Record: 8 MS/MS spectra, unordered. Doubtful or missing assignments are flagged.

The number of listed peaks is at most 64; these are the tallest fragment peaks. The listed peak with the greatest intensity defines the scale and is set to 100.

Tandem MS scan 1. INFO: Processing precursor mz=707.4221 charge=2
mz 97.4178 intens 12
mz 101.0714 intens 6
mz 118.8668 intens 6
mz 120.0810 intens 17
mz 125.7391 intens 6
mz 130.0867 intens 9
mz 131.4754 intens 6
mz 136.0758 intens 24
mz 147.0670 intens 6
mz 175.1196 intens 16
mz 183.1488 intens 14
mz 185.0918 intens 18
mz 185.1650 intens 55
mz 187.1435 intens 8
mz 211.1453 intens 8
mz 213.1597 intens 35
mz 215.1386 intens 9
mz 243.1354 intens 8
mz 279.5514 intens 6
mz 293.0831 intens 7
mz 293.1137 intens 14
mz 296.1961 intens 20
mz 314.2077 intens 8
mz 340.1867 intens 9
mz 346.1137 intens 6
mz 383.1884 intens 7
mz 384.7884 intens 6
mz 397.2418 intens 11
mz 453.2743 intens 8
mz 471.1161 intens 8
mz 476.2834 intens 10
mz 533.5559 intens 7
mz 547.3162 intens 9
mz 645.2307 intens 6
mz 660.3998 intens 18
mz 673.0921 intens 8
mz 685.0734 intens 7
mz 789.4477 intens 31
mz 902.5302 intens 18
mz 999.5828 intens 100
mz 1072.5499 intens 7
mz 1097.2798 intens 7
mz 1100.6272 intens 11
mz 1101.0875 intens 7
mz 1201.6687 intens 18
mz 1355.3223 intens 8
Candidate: VLTTPLEIASTLR, 99%
Chemical formula: C63H112N16O20; Monoisotopic mass: 1412.8239 Da; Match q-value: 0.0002; Neutral mass: 1412.830 Da
Fragment matches:
mz 97.4178 intens 12 (unknown)
mz 101.0714 intens 6 (unknown)
mz 118.8668 intens 6 (unknown)
mz 120.0810 intens 17 (unknown)
mz 125.7391 intens 6 (unknown)
mz 130.0867 intens 9 (unknown)
mz 131.4754 intens 6 (unknown)
mz 136.0758 intens 24 (unknown)
mz 147.0670 intens 6 (unknown)
mz 175.1196 intens 16 (y1)
mz 183.1488 intens 14 (PL-CO internal)
mz 185.0918 intens 18 (unknown)
mz 185.1650 intens 55 (a2)
mz 187.1435 intens 8 (LT-CO internal)
mz 211.1453 intens 8 (PL internal)
mz 213.1597 intens 35 (b2)
mz 215.1386 intens 9 (LT internal)
mz 243.1354 intens 8 (LE internal)
mz 279.5514 intens 6 (unknown)
mz 293.0831 intens 7 (unknown)
mz 293.1137 intens 14 (unknown)
mz 296.1961 intens 20 (b3-H2O)
mz 314.2077 intens 8 (b3)
mz 340.1867 intens 9 (PLE internal)
mz 346.1137 intens 6 (unknown)
mz 383.1884 intens 7 (unknown)
mz 384.7884 intens 6 (unknown)
mz 397.2418 intens 11 (b4-H2O)
mz 453.2743 intens 8 (unknown)
mz 471.1161 intens 8 (unknown)
mz 476.2834 intens 10 (y4)
mz 533.5559 intens 7 (unknown)
mz 547.3162 intens 9 (y5)
mz 645.2307 intens 6 (unknown)
mz 660.3998 intens 18 (y6)
mz 673.0921 intens 8 (unknown)
mz 685.0734 intens 7 (unknown)
mz 789.4477 intens 31 (y7)
mz 902.5302 intens 18 (y8)
mz 999.5828 intens 100 (y9)
mz 1072.5499 intens 7 (unknown)
mz 1097.2798 intens 7 (unknown)
mz 1100.6272 intens 11 (y10)
mz 1101.0875 intens 7 (unknown)
mz 1201.6687 intens 18 (y11)
mz 1355.3223 intens 8 (unknown)

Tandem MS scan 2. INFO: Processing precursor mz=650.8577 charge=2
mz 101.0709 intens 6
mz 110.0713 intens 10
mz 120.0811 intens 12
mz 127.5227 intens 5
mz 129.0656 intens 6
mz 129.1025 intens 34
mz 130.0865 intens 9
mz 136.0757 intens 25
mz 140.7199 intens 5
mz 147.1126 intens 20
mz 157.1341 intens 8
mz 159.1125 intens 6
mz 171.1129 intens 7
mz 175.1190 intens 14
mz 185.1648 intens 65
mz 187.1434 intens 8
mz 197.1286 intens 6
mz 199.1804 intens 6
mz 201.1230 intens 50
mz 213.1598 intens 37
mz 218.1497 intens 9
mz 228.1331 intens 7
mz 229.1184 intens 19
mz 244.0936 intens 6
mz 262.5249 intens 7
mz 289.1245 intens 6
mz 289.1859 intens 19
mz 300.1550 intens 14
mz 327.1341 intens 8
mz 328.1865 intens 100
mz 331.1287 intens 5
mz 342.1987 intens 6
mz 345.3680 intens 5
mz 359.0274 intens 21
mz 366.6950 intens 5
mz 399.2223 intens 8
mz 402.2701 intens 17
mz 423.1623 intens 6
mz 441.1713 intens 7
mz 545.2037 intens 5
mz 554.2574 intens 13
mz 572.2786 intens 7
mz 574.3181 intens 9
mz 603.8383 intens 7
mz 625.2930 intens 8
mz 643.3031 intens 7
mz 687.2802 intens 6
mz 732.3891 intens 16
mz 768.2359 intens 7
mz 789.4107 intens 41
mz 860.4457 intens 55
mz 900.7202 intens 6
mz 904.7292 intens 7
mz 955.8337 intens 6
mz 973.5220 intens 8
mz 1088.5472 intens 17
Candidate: VLDIAGGTGDLAAK, 99%
Chemical formula: C56H97N15O20; Monoisotopic mass: 1299.7034 Da; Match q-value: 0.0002; Neutral mass: 1299.701 Da
Fragment matches:
mz 101.0709 intens 6 (AG-CO internal)
mz 110.0713 intens 10 (unknown)
mz 120.0811 intens 12 (unknown)
mz 127.5227 intens 5 (unknown)
mz 129.0656 intens 6 (AG internal)
mz 129.1025 intens 34 (y1-H2O)
mz 130.0865 intens 9 (y1-NH3)
mz 136.0757 intens 25 (unknown)
mz 140.7199 intens 5 (unknown)
mz 147.1126 intens 20 (y1)
mz 157.1341 intens 8 (unknown)
mz 159.1125 intens 6 (unknown)
mz 171.1129 intens 7 (unknown)
mz 175.1190 intens 14 (unknown)
mz 185.1648 intens 65 (a2)
mz 187.1434 intens 8 (unknown)
mz 197.1286 intens 6 (unknown)
mz 199.1804 intens 6 (unknown)
mz 201.1230 intens 50 (y2-NH3)
mz 213.1598 intens 37 (b2)
mz 218.1497 intens 9 (y2)
mz 228.1331 intens 7 (unknown)
mz 229.1184 intens 19 (LD internal)
mz 244.0936 intens 6 (unknown)
mz 262.5249 intens 7 (unknown)
mz 289.1245 intens 6 (unknown)
mz 289.1859 intens 19 (y3)
mz 300.1550 intens 14 (DIA internal)
mz 327.1341 intens 8 (unknown)
mz 328.1865 intens 100 (b3)
mz 331.1287 intens 5 (unknown)
mz 342.1987 intens 6 (LDI internal)
mz 345.3680 intens 5 (unknown)
mz 359.0274 intens 21 (unknown)
mz 366.6950 intens 5 (y8^2+)
mz 399.2223 intens 8 (unknown)
mz 402.2701 intens 17 (y4)
mz 423.1623 intens 6 (unknown)
mz 441.1713 intens 7 (unknown)
mz 545.2037 intens 5 (unknown)
mz 554.2574 intens 13 (unknown)
mz 572.2786 intens 7 (unknown)
mz 574.3181 intens 9 (y6)
mz 603.8383 intens 7 (unknown)
mz 625.2930 intens 8 (unknown)
mz 643.3031 intens 7 (unknown)
mz 687.2802 intens 6 (unknown)
mz 732.3891 intens 16 (y8)
mz 768.2359 intens 7 (unknown)
mz 789.4107 intens 41 (y9)
mz 860.4457 intens 55 (y10)
mz 900.7202 intens 6 (unknown)
mz 904.7292 intens 7 (unknown)
mz 955.8337 intens 6 (unknown)
mz 973.5220 intens 8 (y11)
mz 1088.5472 intens 17 (y12)

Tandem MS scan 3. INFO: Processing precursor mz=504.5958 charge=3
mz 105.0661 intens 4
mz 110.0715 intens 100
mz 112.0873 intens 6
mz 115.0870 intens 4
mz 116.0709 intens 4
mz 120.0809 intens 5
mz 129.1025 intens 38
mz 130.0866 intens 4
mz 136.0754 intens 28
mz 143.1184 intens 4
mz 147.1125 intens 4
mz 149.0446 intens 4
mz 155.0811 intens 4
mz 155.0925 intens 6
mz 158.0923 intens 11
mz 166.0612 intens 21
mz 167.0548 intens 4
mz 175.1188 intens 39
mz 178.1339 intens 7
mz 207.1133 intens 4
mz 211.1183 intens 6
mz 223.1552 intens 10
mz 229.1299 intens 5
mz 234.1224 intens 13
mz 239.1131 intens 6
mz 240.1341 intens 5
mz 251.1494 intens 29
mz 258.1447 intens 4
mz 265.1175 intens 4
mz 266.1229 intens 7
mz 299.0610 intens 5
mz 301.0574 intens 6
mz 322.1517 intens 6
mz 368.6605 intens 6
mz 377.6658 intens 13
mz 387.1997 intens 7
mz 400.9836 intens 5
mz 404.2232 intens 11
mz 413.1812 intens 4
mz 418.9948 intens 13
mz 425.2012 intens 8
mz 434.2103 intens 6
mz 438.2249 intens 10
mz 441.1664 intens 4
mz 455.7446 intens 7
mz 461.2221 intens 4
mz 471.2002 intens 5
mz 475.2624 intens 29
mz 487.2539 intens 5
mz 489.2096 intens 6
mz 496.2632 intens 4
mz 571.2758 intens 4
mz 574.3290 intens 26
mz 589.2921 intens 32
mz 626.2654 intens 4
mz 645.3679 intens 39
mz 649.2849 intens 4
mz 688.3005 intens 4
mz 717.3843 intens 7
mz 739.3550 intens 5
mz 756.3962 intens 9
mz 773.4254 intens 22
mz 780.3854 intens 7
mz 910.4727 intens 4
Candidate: IHTSYHQAVAATGR, 99%
Chemical formula: C65H102N22O20; Monoisotopic mass: 1510.7641 Da; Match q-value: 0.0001; Neutral mass: 1510.766 Da
Fragment matches:
mz 105.0661 intens 4 (unknown)
mz 110.0715 intens 100 (H immonium)
mz 112.0873 intens 6 (R-NH3 immonium)
mz 115.0870 intens 4 (unknown)
mz 116.0709 intens 4 (unknown)
mz 120.0809 intens 5 (unknown)
mz 129.1025 intens 38 (unknown)
mz 130.0866 intens 4 (unknown)
mz 136.0754 intens 28 (Y immonium)
mz 143.1184 intens 4 (unknown)
mz 147.1125 intens 4 (unknown)
mz 149.0446 intens 4 (unknown)
mz 155.0811 intens 4 (unknown)
mz 155.0925 intens 6 (unknown)
mz 158.0923 intens 11 (y1-NH3)
mz 166.0612 intens 21 (unknown)
mz 167.0548 intens 4 (unknown)
mz 175.1188 intens 39 (y1)
mz 178.1339 intens 7 (unknown)
mz 207.1133 intens 4 (unknown)
mz 211.1183 intens 6 (HT-CO internal)
mz 223.1552 intens 10 (a2)
mz 229.1299 intens 5 (y5-H2O^2+)
mz 234.1224 intens 13 (unknown)
mz 239.1131 intens 6 (HT internal)
mz 240.1341 intens 5 (unknown)
mz 251.1494 intens 29 (b2)
mz 258.1447 intens 4 (unknown)
mz 265.1175 intens 4 (unknown)
mz 266.1229 intens 7 (HQ internal)
mz 299.0610 intens 5 (unknown)
mz 301.0574 intens 6 (unknown)
mz 322.1517 intens 6 (unknown)
mz 368.6605 intens 6 (unknown)
mz 377.6658 intens 13 (unknown)
mz 387.1997 intens 7 (y4-NH3)
mz 400.9836 intens 5 (unknown)
mz 404.2232 intens 11 (y4)
mz 413.1812 intens 4 (unknown)
mz 418.9948 intens 13 (unknown)
mz 425.2012 intens 8 (b7-H2O^2+)
mz 434.2103 intens 6 (b7^2+)
mz 438.2249 intens 10 (unknown)
mz 441.1664 intens 4 (unknown)
mz 455.7446 intens 7 (y9^2+)
mz 461.2221 intens 4 (unknown)
mz 471.2002 intens 5 (unknown)
mz 475.2624 intens 29 (y5)
mz 487.2539 intens 5 (unknown)
mz 489.2096 intens 6 (HTSY internal)
mz 496.2632 intens 4 (unknown)
mz 571.2758 intens 4 (unknown)
mz 574.3290 intens 26 (y6)
mz 589.2921 intens 32 (unknown)
mz 626.2654 intens 4 (unknown)
mz 645.3679 intens 39 (y7)
mz 649.2849 intens 4 (unknown)
mz 688.3005 intens 4 (unknown)
mz 717.3843 intens 7 (unknown)
mz 739.3550 intens 5 (b6)
mz 756.3962 intens 9 (y8-NH3)
mz 773.4254 intens 22 (y8)
mz 780.3854 intens 7 (unknown)
mz 910.4727 intens 4 (y9)

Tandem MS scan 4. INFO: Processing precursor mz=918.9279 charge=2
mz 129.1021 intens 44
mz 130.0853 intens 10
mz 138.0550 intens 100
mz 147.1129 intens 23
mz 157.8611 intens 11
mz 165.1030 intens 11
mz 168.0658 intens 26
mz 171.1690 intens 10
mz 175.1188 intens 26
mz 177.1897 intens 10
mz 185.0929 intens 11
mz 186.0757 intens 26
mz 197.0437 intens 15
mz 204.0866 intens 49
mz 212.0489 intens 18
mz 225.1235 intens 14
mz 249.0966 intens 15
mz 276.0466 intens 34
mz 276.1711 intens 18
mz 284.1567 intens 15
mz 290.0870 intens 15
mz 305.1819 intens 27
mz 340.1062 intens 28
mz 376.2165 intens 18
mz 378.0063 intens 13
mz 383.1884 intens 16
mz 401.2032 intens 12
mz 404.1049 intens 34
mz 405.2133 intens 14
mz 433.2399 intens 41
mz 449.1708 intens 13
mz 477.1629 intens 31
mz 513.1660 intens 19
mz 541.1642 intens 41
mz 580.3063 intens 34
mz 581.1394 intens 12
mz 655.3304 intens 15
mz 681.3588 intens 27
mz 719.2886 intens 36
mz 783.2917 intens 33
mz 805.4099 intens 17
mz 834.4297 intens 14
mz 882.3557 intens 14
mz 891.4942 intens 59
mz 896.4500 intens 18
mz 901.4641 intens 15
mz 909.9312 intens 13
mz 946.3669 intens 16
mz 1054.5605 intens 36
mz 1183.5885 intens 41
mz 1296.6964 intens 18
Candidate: unknown
Neutral mass: 1835.841 Da

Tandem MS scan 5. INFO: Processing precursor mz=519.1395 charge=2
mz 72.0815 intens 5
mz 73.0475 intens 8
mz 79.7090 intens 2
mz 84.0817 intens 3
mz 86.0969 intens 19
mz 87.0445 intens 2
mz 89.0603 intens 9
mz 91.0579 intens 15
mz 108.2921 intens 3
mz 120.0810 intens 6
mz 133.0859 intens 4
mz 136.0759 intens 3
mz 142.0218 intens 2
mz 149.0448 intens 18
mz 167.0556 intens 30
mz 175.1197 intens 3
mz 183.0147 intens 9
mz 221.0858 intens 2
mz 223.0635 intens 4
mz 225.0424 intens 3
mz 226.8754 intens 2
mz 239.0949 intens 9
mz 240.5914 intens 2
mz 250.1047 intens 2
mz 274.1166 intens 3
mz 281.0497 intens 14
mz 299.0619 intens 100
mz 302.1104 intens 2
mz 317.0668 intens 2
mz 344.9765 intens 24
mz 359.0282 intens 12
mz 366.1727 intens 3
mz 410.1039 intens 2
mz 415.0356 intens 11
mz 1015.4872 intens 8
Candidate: unknown
Neutral mass: 1036.264 Da

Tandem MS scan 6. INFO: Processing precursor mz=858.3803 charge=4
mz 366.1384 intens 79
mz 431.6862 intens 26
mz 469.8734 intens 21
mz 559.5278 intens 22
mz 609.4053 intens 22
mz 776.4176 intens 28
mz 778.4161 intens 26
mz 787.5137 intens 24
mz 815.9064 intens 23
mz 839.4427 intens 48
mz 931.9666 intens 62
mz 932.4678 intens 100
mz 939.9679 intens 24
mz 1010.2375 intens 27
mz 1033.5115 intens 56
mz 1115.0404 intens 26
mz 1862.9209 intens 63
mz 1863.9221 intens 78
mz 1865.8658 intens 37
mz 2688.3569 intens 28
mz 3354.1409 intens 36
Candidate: unknown
Neutral mass: 3429.492 Da

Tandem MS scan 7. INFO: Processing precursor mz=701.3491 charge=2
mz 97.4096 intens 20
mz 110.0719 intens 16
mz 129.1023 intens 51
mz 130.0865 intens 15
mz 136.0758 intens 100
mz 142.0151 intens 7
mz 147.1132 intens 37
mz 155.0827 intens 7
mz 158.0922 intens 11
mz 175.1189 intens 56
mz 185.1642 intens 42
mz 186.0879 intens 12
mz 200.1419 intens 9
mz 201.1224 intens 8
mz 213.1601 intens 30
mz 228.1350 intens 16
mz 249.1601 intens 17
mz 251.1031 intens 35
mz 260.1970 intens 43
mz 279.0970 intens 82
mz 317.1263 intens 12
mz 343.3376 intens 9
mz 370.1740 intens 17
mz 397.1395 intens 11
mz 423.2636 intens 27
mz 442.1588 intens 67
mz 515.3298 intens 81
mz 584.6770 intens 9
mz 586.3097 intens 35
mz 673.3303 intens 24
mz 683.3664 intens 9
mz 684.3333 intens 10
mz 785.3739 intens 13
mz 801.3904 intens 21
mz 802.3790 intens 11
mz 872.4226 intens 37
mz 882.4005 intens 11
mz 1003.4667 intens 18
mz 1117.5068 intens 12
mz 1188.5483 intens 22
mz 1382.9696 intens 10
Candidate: unknown
Neutral mass: 1400.684 Da

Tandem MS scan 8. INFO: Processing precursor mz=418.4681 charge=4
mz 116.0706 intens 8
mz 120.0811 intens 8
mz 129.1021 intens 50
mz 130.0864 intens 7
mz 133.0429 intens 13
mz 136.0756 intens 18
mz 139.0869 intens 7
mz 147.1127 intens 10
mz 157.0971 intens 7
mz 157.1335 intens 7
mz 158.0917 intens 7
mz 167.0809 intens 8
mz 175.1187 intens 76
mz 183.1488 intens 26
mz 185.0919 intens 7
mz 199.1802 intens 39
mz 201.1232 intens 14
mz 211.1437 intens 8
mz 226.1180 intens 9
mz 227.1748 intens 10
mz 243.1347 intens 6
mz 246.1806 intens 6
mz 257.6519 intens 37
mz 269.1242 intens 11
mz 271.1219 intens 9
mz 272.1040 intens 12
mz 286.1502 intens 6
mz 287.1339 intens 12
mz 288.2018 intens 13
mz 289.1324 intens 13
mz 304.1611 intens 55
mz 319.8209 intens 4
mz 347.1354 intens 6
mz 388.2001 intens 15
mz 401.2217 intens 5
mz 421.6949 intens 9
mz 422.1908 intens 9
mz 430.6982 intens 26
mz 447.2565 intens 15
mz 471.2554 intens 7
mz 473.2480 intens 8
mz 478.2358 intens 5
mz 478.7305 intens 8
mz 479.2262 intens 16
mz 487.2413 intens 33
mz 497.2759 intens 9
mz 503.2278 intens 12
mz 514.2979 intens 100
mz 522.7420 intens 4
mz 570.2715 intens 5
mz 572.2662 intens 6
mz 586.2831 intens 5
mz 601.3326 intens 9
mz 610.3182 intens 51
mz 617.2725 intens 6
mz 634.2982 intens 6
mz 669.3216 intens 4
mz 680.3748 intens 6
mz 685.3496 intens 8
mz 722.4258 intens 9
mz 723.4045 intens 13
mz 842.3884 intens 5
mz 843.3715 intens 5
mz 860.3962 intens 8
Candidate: unidentified
Neutral mass: 1669.843 Da

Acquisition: The proteins were cleaved with trypsin. How were the spectra acquired? On Q Exactive, using HCD.